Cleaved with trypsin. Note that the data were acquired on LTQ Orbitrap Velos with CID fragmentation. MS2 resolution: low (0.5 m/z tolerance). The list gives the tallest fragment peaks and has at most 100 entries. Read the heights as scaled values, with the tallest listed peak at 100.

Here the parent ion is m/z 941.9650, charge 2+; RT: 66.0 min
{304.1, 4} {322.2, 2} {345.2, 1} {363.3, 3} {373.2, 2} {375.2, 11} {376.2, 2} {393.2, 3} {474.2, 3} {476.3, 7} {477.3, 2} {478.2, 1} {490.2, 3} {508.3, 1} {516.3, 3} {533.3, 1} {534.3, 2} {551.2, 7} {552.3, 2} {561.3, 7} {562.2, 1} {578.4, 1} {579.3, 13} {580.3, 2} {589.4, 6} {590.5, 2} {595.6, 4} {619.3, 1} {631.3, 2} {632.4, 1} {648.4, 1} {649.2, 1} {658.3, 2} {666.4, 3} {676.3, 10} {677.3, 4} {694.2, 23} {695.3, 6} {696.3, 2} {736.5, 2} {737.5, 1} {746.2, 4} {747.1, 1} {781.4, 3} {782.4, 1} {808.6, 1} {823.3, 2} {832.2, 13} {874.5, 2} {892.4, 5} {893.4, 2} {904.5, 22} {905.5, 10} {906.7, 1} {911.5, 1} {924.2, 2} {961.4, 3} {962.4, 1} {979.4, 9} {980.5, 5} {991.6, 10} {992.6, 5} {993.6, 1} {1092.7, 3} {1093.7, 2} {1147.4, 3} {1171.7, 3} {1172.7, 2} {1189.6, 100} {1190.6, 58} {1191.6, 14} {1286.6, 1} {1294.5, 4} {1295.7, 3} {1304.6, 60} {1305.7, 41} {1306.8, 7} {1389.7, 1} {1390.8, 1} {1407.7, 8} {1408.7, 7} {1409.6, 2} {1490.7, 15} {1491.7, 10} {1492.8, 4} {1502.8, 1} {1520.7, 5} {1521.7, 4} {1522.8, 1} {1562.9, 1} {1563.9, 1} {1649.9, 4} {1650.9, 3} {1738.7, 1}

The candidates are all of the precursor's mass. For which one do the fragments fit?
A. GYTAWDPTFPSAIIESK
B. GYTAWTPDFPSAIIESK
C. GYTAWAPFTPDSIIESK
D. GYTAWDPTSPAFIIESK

GYTAWDPTSPAFIIESK, option D. A count of matched b and y ions gives 22 for A, 18 for B, 18 for C and 25 for D.

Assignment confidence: 0.99
Peak annotations:
363.3 → y(3)
476.3 → y(4)
589.4 → y(5)
736.5 → y(6)
904.5 → y(8)
991.6 → y(9)
1092.7 → y(10)
1189.6 → y(11)
1304.6 → y(12)
1490.7 → y(13)
781.4 → y(14)(2+)
832.2 → y(15)(2+)
393.2 → b(4)
579.3 → b(5)
694.2 → b(6)
892.4 → b(8)
979.4 → b(9)
1147.4 → b(11)
1294.5 → b(12)
1407.7 → b(13)
1520.7 → b(14)
1649.9 → b(15)
1171.7 → y(11)-H2O
304.1 → b(3)-H2O
375.2 → b(4)-H2O
561.3 → b(5)-H2O
676.3 → b(6)-H2O
961.4 → b(9)-H2O
551.2 → a(5)
666.4 → a(6)
376.2 → b(4)-H2O 13C
477.3 → y(4) 13C
562.2 → b(5)-H2O 13C
580.3 → b(5) 13C
590.5 → y(5) 13C
695.3 → b(6) 13C
737.5 → y(6) 13C
893.4 → b(8) 13C
905.5 → y(8) 13C
962.4 → b(9)-H2O 13C
980.5 → b(9) 13C
992.6 → y(9) 13C
1093.7 → y(10) 13C
1190.6 → y(11) 13C
1295.7 → b(12) 13C
1305.7 → y(12) 13C
1408.7 → b(13) 13C
1491.7 → y(13) 13C
1521.7 → b(14) 13C
1650.9 → b(15) 13C